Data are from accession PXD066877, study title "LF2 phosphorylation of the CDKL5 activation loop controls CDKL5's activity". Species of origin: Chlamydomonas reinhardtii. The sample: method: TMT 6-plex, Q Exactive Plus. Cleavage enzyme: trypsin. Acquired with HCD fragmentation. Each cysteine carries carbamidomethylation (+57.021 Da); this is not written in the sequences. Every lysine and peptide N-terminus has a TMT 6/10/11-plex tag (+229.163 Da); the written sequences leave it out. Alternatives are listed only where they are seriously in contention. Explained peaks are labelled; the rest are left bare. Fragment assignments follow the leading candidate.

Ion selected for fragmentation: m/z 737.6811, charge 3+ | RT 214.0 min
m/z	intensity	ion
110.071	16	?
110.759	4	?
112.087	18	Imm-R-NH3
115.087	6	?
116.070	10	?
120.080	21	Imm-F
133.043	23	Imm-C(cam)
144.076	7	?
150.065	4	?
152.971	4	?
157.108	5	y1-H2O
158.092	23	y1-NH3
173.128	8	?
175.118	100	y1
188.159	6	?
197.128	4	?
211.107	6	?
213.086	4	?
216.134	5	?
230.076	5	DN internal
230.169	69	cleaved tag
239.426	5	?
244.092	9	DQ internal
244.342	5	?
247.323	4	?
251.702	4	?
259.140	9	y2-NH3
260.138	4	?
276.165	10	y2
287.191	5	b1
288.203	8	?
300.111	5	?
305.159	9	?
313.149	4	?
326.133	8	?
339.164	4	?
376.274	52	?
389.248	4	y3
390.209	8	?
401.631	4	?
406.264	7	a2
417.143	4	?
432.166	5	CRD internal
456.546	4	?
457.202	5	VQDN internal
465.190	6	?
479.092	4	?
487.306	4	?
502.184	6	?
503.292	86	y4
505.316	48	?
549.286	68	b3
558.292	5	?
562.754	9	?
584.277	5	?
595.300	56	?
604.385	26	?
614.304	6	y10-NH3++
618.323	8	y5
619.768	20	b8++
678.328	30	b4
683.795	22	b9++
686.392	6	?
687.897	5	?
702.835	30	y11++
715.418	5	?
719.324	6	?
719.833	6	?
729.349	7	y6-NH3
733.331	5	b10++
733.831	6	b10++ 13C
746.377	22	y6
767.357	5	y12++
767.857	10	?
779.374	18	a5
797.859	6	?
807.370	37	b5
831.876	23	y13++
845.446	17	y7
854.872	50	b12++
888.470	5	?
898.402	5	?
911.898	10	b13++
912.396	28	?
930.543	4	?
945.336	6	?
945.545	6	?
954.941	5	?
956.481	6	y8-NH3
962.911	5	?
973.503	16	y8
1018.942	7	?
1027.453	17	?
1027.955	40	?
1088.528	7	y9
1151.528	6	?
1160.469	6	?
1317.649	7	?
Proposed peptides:
1) GFDEECRDQVQDNLTR | confident, 99%
Elemental formula: C87[13C]4H144N27[15N]O34S
Theoretical neutral mass: 2210.0225 Da
Mass error: -0.5 ppm
Source protein: glutathione-disulfide reductase (CHLRE_06g262100v5, A0A2K3DMT3)
Position in protein: 232-247
Taxon: Chlamydomonas reinhardtii
Measured neutral mass: 2210.021 Da